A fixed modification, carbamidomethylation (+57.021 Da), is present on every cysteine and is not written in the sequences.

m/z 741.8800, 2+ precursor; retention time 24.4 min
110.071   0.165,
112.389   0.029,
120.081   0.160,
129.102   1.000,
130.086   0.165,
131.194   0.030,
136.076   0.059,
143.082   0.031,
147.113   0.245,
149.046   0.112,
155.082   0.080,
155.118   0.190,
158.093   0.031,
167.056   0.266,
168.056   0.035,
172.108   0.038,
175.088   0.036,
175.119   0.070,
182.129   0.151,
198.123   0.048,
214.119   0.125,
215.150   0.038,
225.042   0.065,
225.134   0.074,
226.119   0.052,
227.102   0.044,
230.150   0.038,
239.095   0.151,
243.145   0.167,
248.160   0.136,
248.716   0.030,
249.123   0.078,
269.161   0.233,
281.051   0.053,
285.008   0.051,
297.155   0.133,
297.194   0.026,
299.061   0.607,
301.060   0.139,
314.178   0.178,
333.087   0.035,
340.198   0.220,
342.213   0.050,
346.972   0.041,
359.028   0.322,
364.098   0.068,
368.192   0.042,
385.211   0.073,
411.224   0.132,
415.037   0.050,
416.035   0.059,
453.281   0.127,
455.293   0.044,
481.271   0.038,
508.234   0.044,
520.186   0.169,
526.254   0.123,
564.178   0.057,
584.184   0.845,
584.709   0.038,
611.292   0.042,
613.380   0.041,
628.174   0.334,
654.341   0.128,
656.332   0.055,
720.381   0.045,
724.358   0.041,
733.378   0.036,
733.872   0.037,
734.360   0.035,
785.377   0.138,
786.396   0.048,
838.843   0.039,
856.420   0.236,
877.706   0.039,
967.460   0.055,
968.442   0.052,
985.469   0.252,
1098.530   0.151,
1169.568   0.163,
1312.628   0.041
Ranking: {"[+43.0058]-KAAALEAMKDYTK": "90%"}
Modified residues: carbamylation on the N-terminus
Formula: C64H107N17O21S
Calculated monoisotopic mass: 1481.7548 Da
Taxon: Homo sapiens
Order not fixed by the main ion series: none
Peaks accounted for: 129.102 y1-18, 985.469 y8, 147.113 y1, 856.420 y7, 314.178 b3, 243.145 b2, 130.086 y1-17, 1169.568 y10, 1098.530 y9, 785.377 y6, 248.160 y2, 297.155 b3-17, 411.224 y3, 654.341 y5, 214.119 int AAA, 526.254 y4, 225.134 b2-18, 136.076 Y immonium, 967.460 y8-18, 656.332 y12^2+, 968.442 y8-17, 226.119 b2-17, 508.234 y4-18, 368.192 b4-17, 172.108 b1, 215.150 a2, 230.150 y2-18, 481.271 b5-17, 733.378 p-17^2+

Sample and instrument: Derived from Homo sapiens. Sample conditions: material: lung tissue; clinical group: adjacent non-tumor lung; method: label-free LC-MS/MS, Q Exactive, basic reversed-phase fractionation; fraction: bRPLC fraction 10. Cleaved with trypsin. Ions fragmented via HCD.